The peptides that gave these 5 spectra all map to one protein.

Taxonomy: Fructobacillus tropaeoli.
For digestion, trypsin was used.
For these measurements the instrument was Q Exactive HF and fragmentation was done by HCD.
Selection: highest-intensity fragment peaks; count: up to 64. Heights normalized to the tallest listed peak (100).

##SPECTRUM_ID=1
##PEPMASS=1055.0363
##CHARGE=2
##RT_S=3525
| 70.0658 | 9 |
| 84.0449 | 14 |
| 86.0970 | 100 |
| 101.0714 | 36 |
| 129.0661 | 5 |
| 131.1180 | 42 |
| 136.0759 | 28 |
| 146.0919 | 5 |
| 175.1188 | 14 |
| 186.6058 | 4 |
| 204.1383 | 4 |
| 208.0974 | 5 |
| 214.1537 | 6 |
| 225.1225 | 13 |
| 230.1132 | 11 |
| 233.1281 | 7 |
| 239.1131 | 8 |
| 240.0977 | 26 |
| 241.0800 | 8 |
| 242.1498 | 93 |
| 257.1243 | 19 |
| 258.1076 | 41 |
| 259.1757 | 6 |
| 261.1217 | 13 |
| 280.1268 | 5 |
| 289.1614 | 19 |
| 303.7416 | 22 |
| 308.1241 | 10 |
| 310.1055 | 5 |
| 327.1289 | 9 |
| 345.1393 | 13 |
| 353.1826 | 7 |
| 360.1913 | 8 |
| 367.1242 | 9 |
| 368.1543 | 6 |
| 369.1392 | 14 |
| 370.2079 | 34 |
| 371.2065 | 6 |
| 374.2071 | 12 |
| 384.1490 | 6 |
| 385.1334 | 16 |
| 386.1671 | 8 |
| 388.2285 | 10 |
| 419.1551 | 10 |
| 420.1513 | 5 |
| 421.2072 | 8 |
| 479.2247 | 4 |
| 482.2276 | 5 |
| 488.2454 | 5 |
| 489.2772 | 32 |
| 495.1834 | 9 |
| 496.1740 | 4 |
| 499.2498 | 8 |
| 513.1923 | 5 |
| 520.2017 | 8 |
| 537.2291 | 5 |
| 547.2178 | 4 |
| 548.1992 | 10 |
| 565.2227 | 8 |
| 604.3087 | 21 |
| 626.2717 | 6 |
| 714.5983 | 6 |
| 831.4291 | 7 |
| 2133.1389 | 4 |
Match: LQQESGYPYIVNIDTVNR
Posterior probability: 99%
Annotated peaks: y1 = 175.1188 | y2 = 289.1614 | y3 = 388.2285 | y4 = 489.2772 | y5 = 604.3087 | y7 = 831.4291 | b2 = 242.1498 | b3 = 370.2079 | b4 = 499.2498 | y3-NH3 = 371.2065 | b2-NH3 = 225.1225 | b3-NH3 = 353.1826 | b4-NH3 = 482.2276 | b6-NH3 = 626.2717 | a2 = 214.1537 | QE-CO internal = 230.1132 | YP-CO internal = 233.1281 | QE-H2O internal = 240.0977 | QQ internal = 257.1243 | QE internal = 258.1076 | YP internal = 261.1217 | SGY internal = 308.1241 | QES-H2O internal = 327.1289 | QES internal = 345.1393 | QQE-H2O internal = 368.1543 | PYI internal = 374.2071 | QQE internal = 386.1671 | imm P = 70.0658 | imm E-H2O = 84.0449 | imm L/I = 86.0970 | imm Q = 101.0714 | imm Y = 136.0759

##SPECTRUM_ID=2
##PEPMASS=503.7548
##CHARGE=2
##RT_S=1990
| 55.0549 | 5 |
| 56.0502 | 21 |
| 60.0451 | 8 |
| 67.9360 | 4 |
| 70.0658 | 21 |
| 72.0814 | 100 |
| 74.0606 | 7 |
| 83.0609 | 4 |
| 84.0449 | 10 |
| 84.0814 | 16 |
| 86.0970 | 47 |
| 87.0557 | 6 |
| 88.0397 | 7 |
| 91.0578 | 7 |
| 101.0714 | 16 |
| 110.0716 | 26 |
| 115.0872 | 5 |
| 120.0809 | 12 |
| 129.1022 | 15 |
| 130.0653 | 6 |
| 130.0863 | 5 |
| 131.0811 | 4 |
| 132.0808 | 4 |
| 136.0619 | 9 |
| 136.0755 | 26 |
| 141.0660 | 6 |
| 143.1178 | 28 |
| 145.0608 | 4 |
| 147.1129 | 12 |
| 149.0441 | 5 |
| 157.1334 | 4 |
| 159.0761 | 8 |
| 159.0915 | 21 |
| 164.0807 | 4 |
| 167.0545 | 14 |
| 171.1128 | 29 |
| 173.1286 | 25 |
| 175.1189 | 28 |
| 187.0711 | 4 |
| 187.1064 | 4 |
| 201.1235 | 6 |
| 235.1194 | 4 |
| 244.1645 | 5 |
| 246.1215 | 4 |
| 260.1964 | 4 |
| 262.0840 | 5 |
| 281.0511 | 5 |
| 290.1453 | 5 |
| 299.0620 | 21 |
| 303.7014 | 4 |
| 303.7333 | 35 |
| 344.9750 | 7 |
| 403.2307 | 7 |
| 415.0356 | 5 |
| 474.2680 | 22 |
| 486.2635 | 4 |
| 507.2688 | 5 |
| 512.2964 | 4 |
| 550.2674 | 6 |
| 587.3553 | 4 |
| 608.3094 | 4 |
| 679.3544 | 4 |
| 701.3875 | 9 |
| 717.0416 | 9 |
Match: ASM(+15.99)NIALDR
Posterior probability: 99%
Annotated peaks: y1 = 175.1189 | y2 = 290.1453 | y3 = 403.2307 | y4 = 474.2680 | y5 = 587.3553 | y6 = 701.3875 | b2 = 159.0761 | b2-H2O = 141.0660 | a2 = 131.0811 | imm S = 60.0451 | imm L/I = 86.0970 | imm N = 87.0557 | imm D = 88.0397

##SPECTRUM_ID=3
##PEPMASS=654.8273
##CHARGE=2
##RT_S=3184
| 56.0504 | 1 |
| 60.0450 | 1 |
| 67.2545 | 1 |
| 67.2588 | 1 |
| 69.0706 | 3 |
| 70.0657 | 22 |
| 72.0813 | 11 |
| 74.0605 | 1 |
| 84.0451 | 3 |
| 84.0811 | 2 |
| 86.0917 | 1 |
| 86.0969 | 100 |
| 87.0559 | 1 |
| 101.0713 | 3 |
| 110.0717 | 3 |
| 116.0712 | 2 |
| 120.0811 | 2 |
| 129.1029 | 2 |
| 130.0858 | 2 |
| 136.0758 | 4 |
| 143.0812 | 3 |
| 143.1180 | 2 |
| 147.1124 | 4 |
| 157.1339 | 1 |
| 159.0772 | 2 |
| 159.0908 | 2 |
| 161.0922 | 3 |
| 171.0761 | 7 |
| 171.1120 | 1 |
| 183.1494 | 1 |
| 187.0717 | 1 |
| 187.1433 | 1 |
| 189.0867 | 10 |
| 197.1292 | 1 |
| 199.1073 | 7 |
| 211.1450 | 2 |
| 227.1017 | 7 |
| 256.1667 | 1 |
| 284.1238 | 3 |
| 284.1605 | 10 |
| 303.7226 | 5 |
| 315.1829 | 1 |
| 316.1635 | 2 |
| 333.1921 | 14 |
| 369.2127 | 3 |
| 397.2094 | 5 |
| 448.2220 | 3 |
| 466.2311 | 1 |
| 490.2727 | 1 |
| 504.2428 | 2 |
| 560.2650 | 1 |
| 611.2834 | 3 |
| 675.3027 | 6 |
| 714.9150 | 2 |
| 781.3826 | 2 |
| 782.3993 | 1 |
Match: STIPEGLYDWK
Posterior probability: 99%
Annotated peaks: y1 = 147.1124 | y2 = 333.1921 | y3 = 448.2220 | y4 = 611.2834 | y6 = 781.3826 | y8++ = 504.2428 | b2 = 189.0867 | y1-H2O = 129.1029 | y1-NH3 = 130.0858 | y2-H2O = 315.1829 | y2-NH3 = 316.1635 | b2-H2O = 171.0761 | b3-H2O = 284.1605 | a1 = 60.0450 | a2 = 161.0922 | GL-CO internal = 143.1180 | EG-CO internal = 159.0772 | GL internal = 171.1120 | IP-CO internal = 183.1494 | EG internal = 187.0717 | PE-CO internal = 199.1073 | IP internal = 211.1450 | PE internal = 227.1017 | PEG internal = 284.1238 | IPEG internal = 397.2094 | imm P = 70.0657 | imm T = 74.0605 | imm E-H2O = 84.0451 | imm K-NH3 = 84.0811 | imm L/I = 86.0969 | imm Y = 136.0758 | imm W = 159.0908

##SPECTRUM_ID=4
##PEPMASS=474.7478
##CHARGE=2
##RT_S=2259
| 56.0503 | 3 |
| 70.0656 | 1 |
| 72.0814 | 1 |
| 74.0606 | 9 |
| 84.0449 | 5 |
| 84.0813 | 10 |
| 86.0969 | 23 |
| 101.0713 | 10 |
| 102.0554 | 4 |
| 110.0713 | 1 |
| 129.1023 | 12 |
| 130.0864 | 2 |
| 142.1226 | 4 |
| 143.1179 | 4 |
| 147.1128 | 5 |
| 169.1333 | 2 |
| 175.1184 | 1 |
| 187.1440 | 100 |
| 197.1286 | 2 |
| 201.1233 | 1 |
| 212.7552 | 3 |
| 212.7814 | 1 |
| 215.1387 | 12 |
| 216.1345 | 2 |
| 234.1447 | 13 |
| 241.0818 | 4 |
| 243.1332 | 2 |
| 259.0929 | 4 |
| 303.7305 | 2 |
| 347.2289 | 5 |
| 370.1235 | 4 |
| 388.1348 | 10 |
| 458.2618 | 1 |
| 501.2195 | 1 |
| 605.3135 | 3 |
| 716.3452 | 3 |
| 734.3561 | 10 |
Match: TIEEEISK
Posterior probability: 99%
Annotated peaks: y1 = 147.1128 | y2 = 234.1447 | y3 = 347.2289 | y5 = 605.3135 | y6 = 734.3561 | b2 = 215.1387 | y1-H2O = 129.1023 | y1-NH3 = 130.0864 | y2-H2O = 216.1345 | y4-H2O = 458.2618 | y6-H2O = 716.3452 | b2-H2O = 197.1286 | a1 = 74.0606 | a2 = 187.1440 | IS internal = 201.1233 | EE-H2O internal = 241.0818 | IE internal = 243.1332 | EE internal = 259.0929 | EEE-H2O internal = 370.1235 | EEE internal = 388.1348 | IEEE internal = 501.2195 | imm E-H2O = 84.0449 | imm K-NH3 = 84.0813 | imm L/I = 86.0969 | imm E = 102.0554

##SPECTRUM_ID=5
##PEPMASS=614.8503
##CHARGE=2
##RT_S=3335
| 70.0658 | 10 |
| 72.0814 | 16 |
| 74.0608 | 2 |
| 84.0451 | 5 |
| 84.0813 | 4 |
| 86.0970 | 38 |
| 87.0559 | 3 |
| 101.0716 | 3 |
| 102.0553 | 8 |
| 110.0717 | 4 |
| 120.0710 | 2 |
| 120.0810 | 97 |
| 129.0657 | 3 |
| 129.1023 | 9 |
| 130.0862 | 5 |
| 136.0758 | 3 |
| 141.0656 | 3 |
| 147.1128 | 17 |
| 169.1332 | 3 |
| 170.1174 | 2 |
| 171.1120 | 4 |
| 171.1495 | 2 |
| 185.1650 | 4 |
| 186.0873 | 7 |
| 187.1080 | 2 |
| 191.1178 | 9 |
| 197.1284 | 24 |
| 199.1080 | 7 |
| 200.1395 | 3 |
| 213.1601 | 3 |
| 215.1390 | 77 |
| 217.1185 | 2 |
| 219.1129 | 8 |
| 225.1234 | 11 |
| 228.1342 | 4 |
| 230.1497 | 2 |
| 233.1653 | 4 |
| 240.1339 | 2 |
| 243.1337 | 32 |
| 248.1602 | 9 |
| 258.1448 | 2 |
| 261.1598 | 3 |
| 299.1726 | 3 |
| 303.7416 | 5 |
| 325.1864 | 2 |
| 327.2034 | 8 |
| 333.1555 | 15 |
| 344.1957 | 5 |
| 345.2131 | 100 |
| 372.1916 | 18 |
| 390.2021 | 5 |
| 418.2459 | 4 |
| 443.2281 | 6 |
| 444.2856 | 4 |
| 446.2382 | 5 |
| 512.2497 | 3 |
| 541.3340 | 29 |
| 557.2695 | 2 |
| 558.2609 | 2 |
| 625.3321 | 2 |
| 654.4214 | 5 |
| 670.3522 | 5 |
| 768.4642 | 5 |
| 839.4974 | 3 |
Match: ELFANLPVPTK
Posterior probability: 99%
Annotated peaks: y1 = 147.1128 | y2 = 248.1602 | y3 = 345.2131 | y4 = 444.2856 | y5 = 541.3340 | y6 = 654.4214 | y7 = 768.4642 | y8 = 839.4974 | b2 = 243.1337 | b3 = 390.2021 | y1-H2O = 129.1023 | y1-NH3 = 130.0862 | y2-H2O = 230.1497 | y3-H2O = 327.2034 | b2-H2O = 225.1234 | b3-H2O = 372.1916 | b4-H2O = 443.2281 | b5-H2O = 557.2695 | b5-NH3 = 558.2609 | b6-H2O = 670.3522 | a1 = 102.0553 | a2 = 215.1390 | PV-CO internal = 169.1332 | PT-CO internal = 171.1120 | AN internal = 186.0873 | FA-CO internal = 191.1178 | PV internal = 197.1284 | PT internal = 199.1080 | NL-CO internal = 200.1395 | FA internal = 219.1129 | NL internal = 228.1342 | LF-CO internal = 233.1653 | LF internal = 261.1598 | ANL internal = 299.1726 | NLP internal = 325.1864 | FAN internal = 333.1555 | LFAN internal = 446.2382 | imm P = 70.0658 | imm V = 72.0814 | imm T = 74.0608 | imm E-H2O = 84.0451 | imm K-NH3 = 84.0813 | imm L/I = 86.0970 | imm N = 87.0559 | imm F = 120.0810

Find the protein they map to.
Ribonucleoside-diphosphate reductase (FTRO_0060910, A0A3F3H4H7).

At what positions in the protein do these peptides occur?
TIEEEISK (345-352), LQQESGYPYIVNIDTVNR (353-370), ASMNIALDR (504-512), ELFANLPVPTK (547-557), STIPEGLYDWK (663-673).

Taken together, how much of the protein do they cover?
Coverage = 57/723 residues = 8%.